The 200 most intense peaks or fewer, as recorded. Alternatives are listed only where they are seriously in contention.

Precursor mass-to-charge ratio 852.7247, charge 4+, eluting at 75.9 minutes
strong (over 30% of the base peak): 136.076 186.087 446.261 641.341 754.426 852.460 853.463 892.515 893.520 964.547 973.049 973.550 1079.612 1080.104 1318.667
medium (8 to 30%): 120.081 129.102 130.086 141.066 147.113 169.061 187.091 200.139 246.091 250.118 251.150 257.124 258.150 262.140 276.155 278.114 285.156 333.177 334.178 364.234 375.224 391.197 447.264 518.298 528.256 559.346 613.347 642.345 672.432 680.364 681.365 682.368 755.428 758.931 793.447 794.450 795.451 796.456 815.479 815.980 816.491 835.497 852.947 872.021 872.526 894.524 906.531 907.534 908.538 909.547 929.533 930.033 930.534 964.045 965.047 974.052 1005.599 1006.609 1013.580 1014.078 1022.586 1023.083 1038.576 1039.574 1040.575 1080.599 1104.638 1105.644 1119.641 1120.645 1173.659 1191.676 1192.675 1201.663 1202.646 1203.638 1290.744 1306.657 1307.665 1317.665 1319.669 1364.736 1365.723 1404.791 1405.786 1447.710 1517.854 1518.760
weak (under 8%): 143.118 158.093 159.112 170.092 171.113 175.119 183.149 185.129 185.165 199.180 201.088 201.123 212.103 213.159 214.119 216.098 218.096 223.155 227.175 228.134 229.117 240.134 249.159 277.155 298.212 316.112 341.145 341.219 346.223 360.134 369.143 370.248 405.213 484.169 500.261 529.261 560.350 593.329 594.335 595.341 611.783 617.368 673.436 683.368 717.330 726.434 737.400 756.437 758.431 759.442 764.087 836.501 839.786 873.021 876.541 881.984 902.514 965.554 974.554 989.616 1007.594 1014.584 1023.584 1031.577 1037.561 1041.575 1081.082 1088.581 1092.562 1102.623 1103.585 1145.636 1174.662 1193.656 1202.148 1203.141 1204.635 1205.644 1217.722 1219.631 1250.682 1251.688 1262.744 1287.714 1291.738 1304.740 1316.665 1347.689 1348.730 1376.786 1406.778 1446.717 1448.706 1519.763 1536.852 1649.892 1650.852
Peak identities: 147.113 [y1]; 276.155 [y2]; 375.224 [y3]; 446.261 [y4]; 559.346 [y5]; 672.432 [y6]; 835.497 [y7]; 892.515 [y8]; 1005.599 [y9]; 1119.641 [y10]; 1250.682 [y11]; 1364.736 [y12]; 278.114 [b2]; 391.197 [b3]; 528.256 [b4]; 641.341 [b5]; 754.426 [b6]; 758.931 [b13++]; 815.479 [b14++]; 872.021 [b15++]; 929.533 [b16++]; 973.049 [b17++]; 1022.586 [b18++]; 1079.612 [b19++]; 1202.148 [b21++]; 129.102 [y1-H2O]; 130.086 [y1-NH3]; 1102.623 [y10-NH3]; 1347.689 [y12-NH3]; 737.400 [b6-NH3]; 964.045 [b17-H2O++]; 1013.580 [b18-H2O++]; 250.118 [a2]; 500.261 [a4]; 613.347 [a5]; 726.434 [a6]; 143.118 [internal-LG-CO]; 171.113 [internal-LG]; 185.129 [internal-AI]; 185.165 [internal-LV-CO]; 199.180 [internal-LI-CO]; 200.139 [internal-NL-CO]; 201.123 [internal-VE-CO]; 213.159 [internal-LV]; 214.119 [internal-VN]; 218.096 [internal-NM-CO]; 223.155 [internal-IH-CO]; 227.175 [internal-LI]; 228.134 [internal-NL]; 229.117 [internal-VE]; 246.091 [internal-NM]; 249.159 [internal-YI-CO]; 251.150 [internal-IH]; 277.155 [internal-YI]; 285.156 [internal-NLG]; 298.212 [internal-AIL]; 334.178 [internal-LGY]; 360.134 [internal-NMN]; 364.234 [internal-IHL]; 447.264 [internal-LGYI]; 136.076 [imm. Y]; 529.261 [b4 iso1]; 560.350 [y5 iso1]; 642.345 [b5 iso1]; 673.436 [y6 iso1]; 755.428 [b6 iso1]; 756.437 [b6 iso2]; 815.980 [b14++ iso1]; 836.501 [y7 iso1]; 872.526 [b15++ iso1]; 873.021 [b15++ iso2]; 893.520 [y8 iso1]; 894.524 [y8 iso2]; 930.033 [b16++ iso1]; 930.534 [b16++ iso2]; 964.547 [b17-H2O++ iso1]; 965.047 [b17-H2O++ iso2]; 965.554 [b17-H2O++ iso3]; 973.550 [b17++ iso1]; 974.052 [b17++ iso2]; 974.554 [b17++ iso3]; 1006.609 [y9 iso1]; 1014.078 [b18-H2O++ iso1]; 1014.584 [b18-H2O++ iso2]; 1023.083 [b18++ iso1]; 1023.584 [b18++ iso2]; 1080.104 [b19++ iso1]; 1080.599 [b19++ iso2]; 1120.645 [y10 iso1]; 1251.688 [y11 iso1]
Sequences that fit:
#1 NYIHLIPLVERPAILDSVNMNLGYILAVEK 99%
Formula: C157H255N39O43S
Precursor mass error: +0.3 ppm
Matched intensity: 53%
Cleavages seen: 22 of 29
Observed mass: 3406.870 Da
Order taken from the database: N1-Y2, P7-A13

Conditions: Experimental condition: organism: Metallosphaera javensis; material: whole cells; treatment: none (host monoculture). Proteins were digested with trypsin. Tandem mass spectra were obtained on Orbitrap Exploris 480 by means of HCD fragmentation.